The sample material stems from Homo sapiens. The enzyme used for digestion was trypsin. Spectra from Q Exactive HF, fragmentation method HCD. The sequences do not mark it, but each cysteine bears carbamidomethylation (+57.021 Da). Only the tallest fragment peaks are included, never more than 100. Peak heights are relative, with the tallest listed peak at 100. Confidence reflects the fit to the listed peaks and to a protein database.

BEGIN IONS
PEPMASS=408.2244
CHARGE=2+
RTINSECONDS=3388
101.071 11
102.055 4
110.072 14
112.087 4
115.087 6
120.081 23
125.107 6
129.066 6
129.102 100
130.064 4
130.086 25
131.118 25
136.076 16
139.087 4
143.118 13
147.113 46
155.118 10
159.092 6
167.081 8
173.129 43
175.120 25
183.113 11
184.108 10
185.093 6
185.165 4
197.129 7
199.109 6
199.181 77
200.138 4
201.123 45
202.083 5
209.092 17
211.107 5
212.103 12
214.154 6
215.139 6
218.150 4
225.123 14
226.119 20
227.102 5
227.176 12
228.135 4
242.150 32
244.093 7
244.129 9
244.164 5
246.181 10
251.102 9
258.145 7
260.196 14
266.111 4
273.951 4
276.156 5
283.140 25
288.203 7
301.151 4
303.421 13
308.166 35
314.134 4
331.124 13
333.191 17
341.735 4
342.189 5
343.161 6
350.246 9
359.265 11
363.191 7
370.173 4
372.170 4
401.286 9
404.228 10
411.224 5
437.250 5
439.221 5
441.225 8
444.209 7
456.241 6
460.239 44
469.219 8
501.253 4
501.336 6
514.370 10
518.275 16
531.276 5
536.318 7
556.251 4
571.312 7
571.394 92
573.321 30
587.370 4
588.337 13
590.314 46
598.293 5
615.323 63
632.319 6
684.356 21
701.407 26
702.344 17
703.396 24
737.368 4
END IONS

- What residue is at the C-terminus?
  K, that is, lysine.

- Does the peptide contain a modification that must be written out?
  The answer is no.

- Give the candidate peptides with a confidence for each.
  LSPNAWK (99%)

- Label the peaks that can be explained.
  147.113 (y1), 333.191 (y2), 404.228 (y3), 518.275 (y4), 615.323 (y5), 308.166 (y5(2+)), 201.123 (b2), 129.102 (y1-H2O), 130.086 (y1-NH3), 501.253 (y4-NH3), 598.293 (y5-NH3), 684.356 (y6-H2O), 183.113 (b2-H2O), 173.129 (a2), 283.140 (internal PNA), 370.173 (internal SPNA), 469.219 (internal PNAW), 159.092 (Imm-W)

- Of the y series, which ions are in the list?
  y1, y2, y3, y4 and y5.